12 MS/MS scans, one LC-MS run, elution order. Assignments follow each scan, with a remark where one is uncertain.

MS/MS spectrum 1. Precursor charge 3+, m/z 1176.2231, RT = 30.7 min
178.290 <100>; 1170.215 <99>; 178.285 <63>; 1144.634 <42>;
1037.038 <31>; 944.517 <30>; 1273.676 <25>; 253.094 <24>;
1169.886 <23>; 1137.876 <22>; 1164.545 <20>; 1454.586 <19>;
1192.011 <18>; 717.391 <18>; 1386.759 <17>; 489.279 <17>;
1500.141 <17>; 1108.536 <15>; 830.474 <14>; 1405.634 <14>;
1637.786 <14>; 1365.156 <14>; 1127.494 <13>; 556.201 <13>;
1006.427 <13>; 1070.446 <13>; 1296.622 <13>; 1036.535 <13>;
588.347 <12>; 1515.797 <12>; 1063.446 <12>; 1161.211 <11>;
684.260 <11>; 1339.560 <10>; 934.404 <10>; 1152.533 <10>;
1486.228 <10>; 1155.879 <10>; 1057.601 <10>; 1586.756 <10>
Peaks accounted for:
* 489.28 = y5
* 588.35 = y6
* 717.39 = y7
* 830.47 = y8
* 944.52 = y9
* 1057.60 = y10
* 1144.63 = y11
* 1273.68 = y12
* 1386.76 = y13
* 1515.80 = y14
* 1036.54 = y19^2
* 1296.62 = y23^2
* 1365.16 = y24^2
* 1586.76 = y28^2
* 253.09 = b2
* 556.20 = b5
* 684.26 = b6
* 934.40 = b8
* 1063.45 = b9
* 1339.56 = b11
* 1454.59 = b12
* 1070.45 = b18^2
* 1169.89 = parent-H2O^3
* 1170.22 = parent-NH3^3
* 1037.04 = y19^2 iso1
Interpretation: DHTSDQLHEEFDAKDNQELESLNIEVSVAGR as its M+1 isotope
Chance of being right: 90%

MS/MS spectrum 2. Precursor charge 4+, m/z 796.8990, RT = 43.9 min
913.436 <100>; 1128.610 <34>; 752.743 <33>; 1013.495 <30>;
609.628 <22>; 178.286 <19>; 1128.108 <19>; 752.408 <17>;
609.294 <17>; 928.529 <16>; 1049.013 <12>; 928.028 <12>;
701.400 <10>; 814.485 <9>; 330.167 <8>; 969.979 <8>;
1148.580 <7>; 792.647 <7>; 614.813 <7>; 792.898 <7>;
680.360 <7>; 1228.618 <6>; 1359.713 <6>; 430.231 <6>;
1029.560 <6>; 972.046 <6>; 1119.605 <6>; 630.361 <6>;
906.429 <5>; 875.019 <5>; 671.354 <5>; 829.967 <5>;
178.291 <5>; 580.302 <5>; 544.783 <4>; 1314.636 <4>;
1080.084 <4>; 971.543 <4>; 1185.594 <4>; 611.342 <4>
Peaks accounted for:
* 430.23 = y4
* 1185.59 = y11
* 1314.64 = y12
* 913.44 = y17^2
* 609.29 = y17^3
* 969.98 = y18^2
* 1013.50 = y19^2
* 1049.01 = y20^2
* 630.36 = b6
* 701.40 = b7
* 814.49 = b8
* 928.53 = b9
* 544.78 = b10^2
* 580.30 = b11^2
* 1359.71 = b13
* 680.36 = b13^2
* 1228.62 = b12-H2O
* 614.81 = b12-H2O^2
* 671.35 = b13-H2O^2
* 792.65 = parent-NH3^4
* 609.63 = y17^3 iso1
* 792.90 = parent-NH3^4 iso1
Interpretation: AGKPYLALNC[+57.0215]ASIPEDAVESE[+14.0157]LFGHAPEGK
Chance of being right: 30%

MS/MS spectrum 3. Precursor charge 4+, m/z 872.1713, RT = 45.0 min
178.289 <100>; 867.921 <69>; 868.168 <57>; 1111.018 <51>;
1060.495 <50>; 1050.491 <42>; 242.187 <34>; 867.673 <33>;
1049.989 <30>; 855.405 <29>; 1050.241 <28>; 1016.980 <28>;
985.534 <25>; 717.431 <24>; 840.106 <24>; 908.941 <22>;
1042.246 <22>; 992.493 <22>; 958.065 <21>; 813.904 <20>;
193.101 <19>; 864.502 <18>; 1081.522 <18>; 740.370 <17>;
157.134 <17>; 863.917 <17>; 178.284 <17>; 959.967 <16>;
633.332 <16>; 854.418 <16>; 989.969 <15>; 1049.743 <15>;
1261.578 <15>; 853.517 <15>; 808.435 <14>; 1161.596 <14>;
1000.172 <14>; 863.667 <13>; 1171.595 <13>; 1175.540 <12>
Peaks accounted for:
* 1016.98 = y17^2
* 1060.50 = y18^2
* 1111.02 = y19^2
* 1175.54 = y20^2
* 717.43 = b6
* 864.50 = b7
* 633.33 = b11^2
* 867.67 = parent-H2O^4
* 867.92 = parent-NH3^4
* 868.17 = parent-NH3^4 iso1
Interpretation: KNFITLFTGNETSDTWFNAAIAMNKPWSEK plus an aluminium ion in place of three protons (+23.958 Da), site not determined
Chance of being right: 40%

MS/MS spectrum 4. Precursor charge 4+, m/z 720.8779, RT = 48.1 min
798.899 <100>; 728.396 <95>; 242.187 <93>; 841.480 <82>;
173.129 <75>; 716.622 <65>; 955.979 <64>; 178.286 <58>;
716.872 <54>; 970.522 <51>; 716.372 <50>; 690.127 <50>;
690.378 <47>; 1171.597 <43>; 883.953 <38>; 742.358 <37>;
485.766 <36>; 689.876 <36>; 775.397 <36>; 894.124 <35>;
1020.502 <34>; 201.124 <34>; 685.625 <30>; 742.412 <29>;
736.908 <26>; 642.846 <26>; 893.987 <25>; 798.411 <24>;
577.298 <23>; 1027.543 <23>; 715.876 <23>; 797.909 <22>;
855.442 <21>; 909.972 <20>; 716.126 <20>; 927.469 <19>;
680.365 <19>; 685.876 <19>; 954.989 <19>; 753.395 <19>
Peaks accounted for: nothing assigned
Interpretation: no reliable match

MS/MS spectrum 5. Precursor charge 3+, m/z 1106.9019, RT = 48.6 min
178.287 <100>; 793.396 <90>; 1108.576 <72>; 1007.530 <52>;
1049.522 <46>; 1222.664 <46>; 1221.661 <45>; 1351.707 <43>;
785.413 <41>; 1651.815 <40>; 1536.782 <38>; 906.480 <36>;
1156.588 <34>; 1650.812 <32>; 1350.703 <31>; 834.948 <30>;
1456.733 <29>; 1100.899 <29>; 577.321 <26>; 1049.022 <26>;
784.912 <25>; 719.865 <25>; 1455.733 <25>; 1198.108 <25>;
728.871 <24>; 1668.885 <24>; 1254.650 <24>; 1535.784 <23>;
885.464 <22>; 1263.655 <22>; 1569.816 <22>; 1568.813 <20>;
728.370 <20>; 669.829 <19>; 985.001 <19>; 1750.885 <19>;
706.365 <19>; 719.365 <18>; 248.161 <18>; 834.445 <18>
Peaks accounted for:
* 248.16 = y2
* 577.32 = y5
* 706.37 = y6
* 793.40 = y7
* 906.48 = y8
* 1007.53 = y9
* 1108.58 = y10
* 1221.66 = y11
* 1350.70 = y12
* 1535.78 = y14
* 1650.81 = y15
* 885.46 = b7
* 1455.73 = b13
* 728.37 = b13^2
* 1568.81 = b14
* 784.91 = b14^2
* 834.45 = b15^2
* 1049.02 = b19^2
* 669.83 = b12-H2O^2
* 719.37 = b13-H2O^2
* 1198.11 = b22-NH3^2
* 1254.65 = b23-NH3^2
* 1100.90 = parent-NH3^3
* 719.87 = b13-H2O^2 iso1
* 728.87 = b13^2 iso1
* 785.41 = b14^2 iso1
* 834.95 = b15^2 iso1
* 1049.52 = b19^2 iso1
* 1222.66 = y11 iso1
* 1351.71 = y12 iso1
* 1456.73 = b13 iso1
* 1536.78 = y14 iso1
* 1569.82 = b14 iso1
* 1651.82 = y15 iso1
Interpretation: C[+57.0215]VNLLERPTEGSVLVDGQELTTLSESELTK as its M+1 isotope
Chance of being right: 90%

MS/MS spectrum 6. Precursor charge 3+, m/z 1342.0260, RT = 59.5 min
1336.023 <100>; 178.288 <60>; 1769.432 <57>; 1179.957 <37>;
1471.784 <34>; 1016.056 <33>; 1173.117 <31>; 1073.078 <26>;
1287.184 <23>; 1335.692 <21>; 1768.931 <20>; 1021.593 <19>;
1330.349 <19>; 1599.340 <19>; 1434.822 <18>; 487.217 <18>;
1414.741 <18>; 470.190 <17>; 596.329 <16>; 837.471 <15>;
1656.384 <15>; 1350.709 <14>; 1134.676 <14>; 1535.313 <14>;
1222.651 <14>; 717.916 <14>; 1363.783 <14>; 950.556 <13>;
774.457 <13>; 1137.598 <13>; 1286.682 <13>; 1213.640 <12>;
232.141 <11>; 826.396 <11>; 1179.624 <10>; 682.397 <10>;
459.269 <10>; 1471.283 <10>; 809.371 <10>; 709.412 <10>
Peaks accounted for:
* 232.14 = y2
* 459.27 = y4
* 596.33 = y5
* 709.41 = y6
* 837.47 = y7
* 950.56 = y8
* 1021.59 = y9
* 1134.68 = y10
* 1363.78 = y12
* 682.40 = y12^2
* 1434.82 = y13
* 717.92 = y13^2
* 774.46 = y14^2
* 1016.06 = y19^2
* 1073.08 = y20^2
* 1137.60 = y21^2
* 1173.12 = y22^2
* 1222.65 = y23^2
* 1286.68 = y24^2
* 1350.71 = y25^2
* 1414.74 = y26^2
* 1471.28 = y27^2
* 1535.31 = y28^2
* 1599.34 = y29^2
* 1768.93 = y32^2
* 487.22 = b5
* 826.40 = b8
* 1213.64 = y23-H2O^2
* 470.19 = b5-NH3
* 809.37 = b8-NH3
* 1335.69 = parent-H2O^3
* 1336.02 = parent-NH3^3
* 1287.18 = y24^2 iso1
* 1471.78 = y27^2 iso1
* 1769.43 = y32^2 iso1
Interpretation: QAADTPEIQQLQQQVAENPEDAALATQLALQLHQVGR as its M+1 isotope
Chance of being right: 85%

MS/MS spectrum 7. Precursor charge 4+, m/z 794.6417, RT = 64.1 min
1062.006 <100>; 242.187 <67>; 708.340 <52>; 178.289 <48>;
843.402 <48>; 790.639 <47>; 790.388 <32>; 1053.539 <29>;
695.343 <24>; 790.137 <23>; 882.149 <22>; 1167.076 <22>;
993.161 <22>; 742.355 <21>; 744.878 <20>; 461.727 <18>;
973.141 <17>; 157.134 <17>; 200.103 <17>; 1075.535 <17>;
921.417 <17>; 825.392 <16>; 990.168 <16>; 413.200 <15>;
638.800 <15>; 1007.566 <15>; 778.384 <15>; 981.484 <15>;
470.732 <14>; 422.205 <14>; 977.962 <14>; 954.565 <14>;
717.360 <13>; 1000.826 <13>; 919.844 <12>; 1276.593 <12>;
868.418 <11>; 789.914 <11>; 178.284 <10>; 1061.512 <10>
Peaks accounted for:
* 921.42 = y16^2
* 977.96 = y17^2
* 1062.01 = y19^2
* 708.34 = y19^3
* 1167.08 = y21^2
* 778.38 = y21^3
* 742.36 = b6
* 843.40 = b7
* 422.21 = b7^2
* 470.73 = b8^2
* 1053.54 = b9
* 242.19 = y2-H2O
* 825.39 = b7-H2O
* 413.20 = b7-H2O^2
* 461.73 = b8-H2O^2
* 790.14 = parent-H2O^4
* 790.39 = parent-NH3^4
* 790.64 = parent-NH3^4 iso1
Interpretation: HVYVENTPLPAISDMSIGHAMEFFN[+0.9840]NLK
Chance of being right: 25%
Competing matches: HVYVENTPLPAISDMSIGHAMEFFNN[+0.9840]LK [20%]
Positional isomers that this scan does not fully resolve.

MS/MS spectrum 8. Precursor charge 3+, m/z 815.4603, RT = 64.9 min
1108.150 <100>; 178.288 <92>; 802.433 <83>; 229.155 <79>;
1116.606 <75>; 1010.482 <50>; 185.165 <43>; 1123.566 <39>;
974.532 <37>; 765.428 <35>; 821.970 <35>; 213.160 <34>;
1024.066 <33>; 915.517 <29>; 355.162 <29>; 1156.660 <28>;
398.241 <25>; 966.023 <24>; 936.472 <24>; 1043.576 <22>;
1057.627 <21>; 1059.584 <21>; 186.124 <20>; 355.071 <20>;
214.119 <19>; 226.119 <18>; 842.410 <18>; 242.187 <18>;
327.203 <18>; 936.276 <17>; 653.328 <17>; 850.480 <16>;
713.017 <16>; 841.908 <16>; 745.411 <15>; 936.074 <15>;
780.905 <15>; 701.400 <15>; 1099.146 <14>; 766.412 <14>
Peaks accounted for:
* 745.41 = y6
* 802.43 = y7
* 915.52 = y8
* 1043.58 = y9
* 1156.66 = y10
* 974.53 = y17^2
* 1024.07 = y18^2
* 1059.58 = y19^2
* 1116.61 = y20^2
* 213.16 = b2
* 327.20 = b3
* 398.24 = b4
* 701.40 = b13^2
* 765.43 = b14^2
* 821.97 = b15^2
* 850.48 = b16^2
* 966.02 = y17-NH3^2
* 185.17 = a2
* 186.12 = int VN-CO
* 214.12 = int VN
Interpretation: LVNAVQQDVHAILQLGE[+14.0157]AQIE[+14.0157]K
Chance of being right: 35%

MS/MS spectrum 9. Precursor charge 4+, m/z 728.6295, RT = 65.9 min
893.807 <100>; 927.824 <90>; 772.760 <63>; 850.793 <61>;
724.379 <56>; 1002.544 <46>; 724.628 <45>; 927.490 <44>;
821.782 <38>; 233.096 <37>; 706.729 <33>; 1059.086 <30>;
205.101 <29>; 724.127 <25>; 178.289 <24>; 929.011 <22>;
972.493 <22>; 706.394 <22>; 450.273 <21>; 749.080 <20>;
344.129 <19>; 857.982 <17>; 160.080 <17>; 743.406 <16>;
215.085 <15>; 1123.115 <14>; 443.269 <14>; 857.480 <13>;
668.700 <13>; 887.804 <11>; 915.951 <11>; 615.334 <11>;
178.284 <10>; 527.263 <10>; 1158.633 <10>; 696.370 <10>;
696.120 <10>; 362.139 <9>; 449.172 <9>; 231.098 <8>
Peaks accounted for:
* 443.27 = y8^2
* 857.48 = y15^2
* 929.01 = y16^2
* 1002.54 = y17^2
* 668.70 = y17^3
* 1059.09 = y18^2
* 706.39 = y18^3
* 1123.12 = y19^2
* 749.08 = y19^3
* 1158.63 = y20^2
* 772.76 = y20^3
* 821.78 = y21^3
* 850.79 = y22^3
* 893.81 = y23^3
* 927.49 = y24^3
* 233.10 = b2
* 362.14 = b3
* 449.17 = b4
* 215.09 = b2-H2O
* 344.13 = b3-H2O
* 205.10 = a2
* 724.13 = parent-H2O^4
* 724.38 = parent-NH3^4
* 231.10 = int TE
* 706.73 = y18^3 iso1
* 724.63 = parent-NH3^4 iso1
* 857.98 = y15^2 iso1
* 927.82 = y24^3 iso1
Interpretation: MTESFAQLFE[+14.0157]ESLKEIETRPGSIVR
Chance of being right: 35%

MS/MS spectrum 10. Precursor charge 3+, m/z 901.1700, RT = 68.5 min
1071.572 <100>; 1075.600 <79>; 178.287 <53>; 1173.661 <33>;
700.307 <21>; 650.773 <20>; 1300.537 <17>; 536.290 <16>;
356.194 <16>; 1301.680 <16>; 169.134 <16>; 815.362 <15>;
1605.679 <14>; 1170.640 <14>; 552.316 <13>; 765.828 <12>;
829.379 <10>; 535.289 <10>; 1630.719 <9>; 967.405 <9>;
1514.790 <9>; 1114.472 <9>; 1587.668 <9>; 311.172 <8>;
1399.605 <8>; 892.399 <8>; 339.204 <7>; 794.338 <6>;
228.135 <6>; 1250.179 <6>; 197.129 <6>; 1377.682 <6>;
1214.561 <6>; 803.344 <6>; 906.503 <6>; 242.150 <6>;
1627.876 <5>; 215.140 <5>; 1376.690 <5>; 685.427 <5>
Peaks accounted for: nothing assigned
Interpretation: no confident match

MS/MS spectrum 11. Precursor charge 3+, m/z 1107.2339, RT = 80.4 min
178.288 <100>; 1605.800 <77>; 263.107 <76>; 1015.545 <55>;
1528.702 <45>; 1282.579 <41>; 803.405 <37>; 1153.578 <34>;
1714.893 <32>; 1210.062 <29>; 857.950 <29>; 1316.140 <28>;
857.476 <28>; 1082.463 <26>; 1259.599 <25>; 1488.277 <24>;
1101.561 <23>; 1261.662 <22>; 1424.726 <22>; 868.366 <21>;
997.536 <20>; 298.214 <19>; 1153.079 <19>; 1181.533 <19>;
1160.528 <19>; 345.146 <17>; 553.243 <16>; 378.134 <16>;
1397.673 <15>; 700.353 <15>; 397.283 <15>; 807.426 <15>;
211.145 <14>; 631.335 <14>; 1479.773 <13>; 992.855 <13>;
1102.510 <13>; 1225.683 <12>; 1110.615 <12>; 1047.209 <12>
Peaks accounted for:
* 345.15 = y2
* 553.24 = y4
* 868.37 = y6
* 1082.46 = y8
* 1181.53 = y9
* 1282.58 = y10
* 1605.80 = y13
* 803.41 = y13^2
* 1153.08 = y20^2
* 298.21 = b3
* 397.28 = b4
* 857.48 = b9
* 1015.55 = b11
* 1225.68 = b13
* 1714.89 = b18
* 1488.28 = b29^2
* 1316.14 = y24-NH3^2
* 997.54 = b11-H2O
* 1479.77 = b29-NH3^2
* 1101.56 = parent-NH3^3
* 211.15 = int PL
* 1153.58 = y20^2 iso1
Interpretation: LAIVSTSNAGTPLTTDATPLLTVDVWEHAYY
Chance of being right: 90%

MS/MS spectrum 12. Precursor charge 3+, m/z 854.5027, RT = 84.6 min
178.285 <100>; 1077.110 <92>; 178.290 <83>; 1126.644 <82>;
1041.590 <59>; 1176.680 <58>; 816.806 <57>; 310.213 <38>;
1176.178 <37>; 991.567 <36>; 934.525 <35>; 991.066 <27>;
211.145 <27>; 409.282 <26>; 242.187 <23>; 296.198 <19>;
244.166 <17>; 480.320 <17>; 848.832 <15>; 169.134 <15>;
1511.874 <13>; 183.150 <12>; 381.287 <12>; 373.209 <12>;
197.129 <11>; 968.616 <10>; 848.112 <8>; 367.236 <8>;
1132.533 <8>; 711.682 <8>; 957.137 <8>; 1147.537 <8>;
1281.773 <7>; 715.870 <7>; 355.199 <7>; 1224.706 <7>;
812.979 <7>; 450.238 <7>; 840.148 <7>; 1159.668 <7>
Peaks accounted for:
* 244.17 = y2
* 373.21 = y3
* 968.62 = y8
* 1281.77 = y11
* 1511.87 = y13
* 812.98 = y14^2
* 934.53 = y16^2
* 991.07 = y17^2
* 1041.59 = y18^2
* 1077.11 = y19^2
* 1126.64 = y20^2
* 1176.18 = y21^2
* 1224.71 = y22^2
* 816.81 = y22^3
* 211.15 = b2
* 310.21 = b3
* 409.28 = b4
* 480.32 = b5
* 1159.67 = b21^2
* 355.20 = y3-H2O
* 183.15 = a2
* 381.29 = a4
* 848.83 = parent-NH3^3
* 169.13 = int PV-CO
* 197.13 = int PV
* 242.19 = int LK
* 296.20 = int PVV
* 367.24 = int PVVA
* 991.57 = y17^2 iso1
* 1176.68 = y21^2 iso1
Interpretation: LPVVATLNELSE[+14.0157]EALIQILKEPK
Chance of being right: 70%
Competing matches: LPVVATLNELSEE[+14.0157]ALIQILKEPK [15%]
Positional isomers that this scan does not fully resolve.

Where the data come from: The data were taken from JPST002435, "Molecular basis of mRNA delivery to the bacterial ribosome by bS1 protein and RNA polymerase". Sample from Escherichia coli. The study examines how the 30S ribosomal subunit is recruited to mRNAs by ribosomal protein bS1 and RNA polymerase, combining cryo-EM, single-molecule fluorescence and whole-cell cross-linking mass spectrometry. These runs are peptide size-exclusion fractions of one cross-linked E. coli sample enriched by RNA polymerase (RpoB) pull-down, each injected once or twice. Sample details: fraction: peptide SEC fraction 6. The digestion used trypsin. Fragmentation was carried out by HCD, with Orbitrap Fusion Lumos as the instrument.